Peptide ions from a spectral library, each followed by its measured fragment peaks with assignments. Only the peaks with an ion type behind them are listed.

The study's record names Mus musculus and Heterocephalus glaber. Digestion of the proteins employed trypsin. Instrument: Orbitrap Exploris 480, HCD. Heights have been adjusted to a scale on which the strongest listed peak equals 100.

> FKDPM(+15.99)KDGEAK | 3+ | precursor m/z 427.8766
120.08 88 imm F
129.10 100 y1-18
130.09 15 y1-17
147.11 11 y1
218.15 20 y2
373.19 14 b3-18
391.20 32 b3
397.69 13 y7^2
404.21 17 y4
414.22 40 y8-64^2
446.22 38 y8^2
519.24 19 y5
567.77 14 y10^2
647.33 17 y6
827.43 12 y8-64
891.42 12 y8
Confidence: secure, 99%

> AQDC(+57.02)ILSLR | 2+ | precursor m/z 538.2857
175.12 21 y1
183.08 27 b2-17
200.10 27 b2
201.12 7 LS internal
276.06 9 DC(+57.02) internal
375.24 24 y3
488.32 41 y4
493.76 14 y8-18^2
601.40 26 y5
761.43 43 y6
876.47 100 y7
987.50 19 y8-17
Confidence: probable, 90%